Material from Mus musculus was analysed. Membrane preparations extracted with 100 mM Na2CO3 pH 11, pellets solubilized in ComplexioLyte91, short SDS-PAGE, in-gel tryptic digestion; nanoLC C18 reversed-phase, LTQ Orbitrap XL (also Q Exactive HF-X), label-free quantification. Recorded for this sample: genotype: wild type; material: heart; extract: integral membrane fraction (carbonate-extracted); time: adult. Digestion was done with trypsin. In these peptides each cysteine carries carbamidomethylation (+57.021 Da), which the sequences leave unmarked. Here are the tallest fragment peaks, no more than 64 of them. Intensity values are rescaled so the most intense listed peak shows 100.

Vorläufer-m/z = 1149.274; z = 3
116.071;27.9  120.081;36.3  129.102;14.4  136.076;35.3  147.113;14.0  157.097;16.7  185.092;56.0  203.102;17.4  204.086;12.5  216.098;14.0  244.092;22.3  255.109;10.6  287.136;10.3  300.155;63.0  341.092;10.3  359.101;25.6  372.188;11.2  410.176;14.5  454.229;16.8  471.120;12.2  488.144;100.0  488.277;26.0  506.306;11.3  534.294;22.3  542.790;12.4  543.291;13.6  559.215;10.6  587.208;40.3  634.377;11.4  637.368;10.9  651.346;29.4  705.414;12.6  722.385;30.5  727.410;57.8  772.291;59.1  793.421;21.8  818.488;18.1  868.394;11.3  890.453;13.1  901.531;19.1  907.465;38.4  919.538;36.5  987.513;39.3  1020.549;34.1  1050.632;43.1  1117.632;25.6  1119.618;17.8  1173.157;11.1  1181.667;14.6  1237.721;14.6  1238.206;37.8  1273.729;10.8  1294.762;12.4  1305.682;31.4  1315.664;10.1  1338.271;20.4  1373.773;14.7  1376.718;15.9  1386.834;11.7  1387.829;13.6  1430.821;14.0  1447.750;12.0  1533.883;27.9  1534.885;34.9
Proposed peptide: CTN(-17.03)EVNASILQSQQEIIENLKPLLPAGIQNK
How sure: weak, 40%
Observed mass: 3444.800 Da
Annotation:
116.071;27.9[?]  120.081;36.3[?]  129.102;14.4[y1-H2O]  136.076;35.3[?]  147.113;14.0[y1]  157.097;16.7[?]  185.092;56.0[?]  203.102;17.4[?]  204.086;12.5[?]  216.098;14.0[?]  244.092;22.3[?]  255.109;10.6[?]  287.136;10.3[?]  300.155;63.0[?]  341.092;10.3[b3-H2O]  359.101;25.6[b3]  372.188;11.2[y3-NH3]  410.176;14.5[?]  454.229;16.8[?]  471.120;12.2[b4-NH3]  488.144;100.0[b4]  488.277;26.0[?]  506.306;11.3[?]  534.294;22.3[?]  542.790;12.4[?]  543.291;13.6[?]  559.215;10.6[a5]  587.208;40.3[b5]  634.377;11.4[?]  637.368;10.9[?]  651.346;29.4[?]  705.414;12.6[?]  722.385;30.5[?]  727.410;57.8[y7]  772.291;59.1[b7]  793.421;21.8[?]  818.488;18.1[?]  868.394;11.3[?]  890.453;13.1[?]  901.531;19.1[?]  907.465;38.4[?]  919.538;36.5[?]  987.513;39.3[?]  1020.549;34.1[?]  1050.632;43.1[y10]  1117.632;25.6[?]  1119.618;17.8[?]  1173.157;11.1[?]  1181.667;14.6[?]  1237.721;14.6[?]  1238.206;37.8[?]  1273.729;10.8[?]  1294.762;12.4[?]  1305.682;31.4[?]  1315.664;10.1[?]  1338.271;20.4[?]  1373.773;14.7[?]  1376.718;15.9[?]  1386.834;11.7[?]  1387.829;13.6[?]  1430.821;14.0[?]  1447.750;12.0[?]  1533.883;27.9[?]  1534.885;34.9[y14]